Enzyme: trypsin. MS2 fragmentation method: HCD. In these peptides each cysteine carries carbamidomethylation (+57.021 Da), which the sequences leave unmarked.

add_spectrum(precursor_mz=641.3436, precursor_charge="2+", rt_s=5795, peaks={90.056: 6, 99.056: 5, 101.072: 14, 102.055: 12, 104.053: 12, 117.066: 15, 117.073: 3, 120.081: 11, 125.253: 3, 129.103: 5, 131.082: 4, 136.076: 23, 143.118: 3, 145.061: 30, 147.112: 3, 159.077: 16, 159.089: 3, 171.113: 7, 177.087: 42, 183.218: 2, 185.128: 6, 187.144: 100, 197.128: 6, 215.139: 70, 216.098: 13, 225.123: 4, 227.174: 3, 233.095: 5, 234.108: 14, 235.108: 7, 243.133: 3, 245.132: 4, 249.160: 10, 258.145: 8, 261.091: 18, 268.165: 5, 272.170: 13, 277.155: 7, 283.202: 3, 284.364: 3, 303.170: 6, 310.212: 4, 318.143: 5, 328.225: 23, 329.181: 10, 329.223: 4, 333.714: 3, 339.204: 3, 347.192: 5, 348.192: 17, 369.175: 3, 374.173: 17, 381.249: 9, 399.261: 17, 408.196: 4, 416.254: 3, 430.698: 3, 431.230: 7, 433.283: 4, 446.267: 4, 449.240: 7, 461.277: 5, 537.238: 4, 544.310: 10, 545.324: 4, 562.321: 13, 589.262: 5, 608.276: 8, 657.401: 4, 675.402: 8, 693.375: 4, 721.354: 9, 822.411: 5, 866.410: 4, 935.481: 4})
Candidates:
1) TLLAYIMELGSA - 0.99
Modifications: none | Theoretical neutral mass: 1280.6686 Da | Mass error: +3.1 ppm | Intensity explained: 79%
Fragment ions:
m/z 90.056: y1
m/z 102.055: immonium E
m/z 104.053: immonium M
m/z 117.066: internal-GS-CO
m/z 136.076: immonium Y
m/z 143.118: internal-LG-CO
m/z 145.061: internal-GS
m/z 159.077: y2-H2O
m/z 171.113: internal-LG
m/z 177.087: y2
m/z 185.128: internal-LA
m/z 187.144: a2
m/z 197.128: b2-H2O
m/z 215.139: b2
m/z 216.098: y3-H2O
m/z 225.123: internal-EL-H2O
m/z 227.174: internal-LL
m/z 233.095: internal-ME-CO
m/z 234.108: y3
m/z 235.108: internal-AY
m/z 243.133: internal-EL
m/z 245.132: internal-IM
m/z 249.160: internal-YI-CO
m/z 258.145: internal-LGS
m/z 261.091: internal-ME
m/z 277.155: internal-YI
m/z 310.212: b3-H2O
m/z 328.225: b3
m/z 329.181: y4-H2O
m/z 347.192: y4
m/z 348.192: internal-LAY
m/z 374.173: internal-IME
m/z 381.249: b4-H2O
m/z 399.261: b4
m/z 408.196: internal-YIM
m/z 461.277: internal-LLAY
m/z 537.238: internal-YIME
m/z 544.310: b5-H2O
m/z 562.321: b5
m/z 589.262: y6-H2O
m/z 657.401: b6-H2O
m/z 675.402: b6
m/z 935.481: b8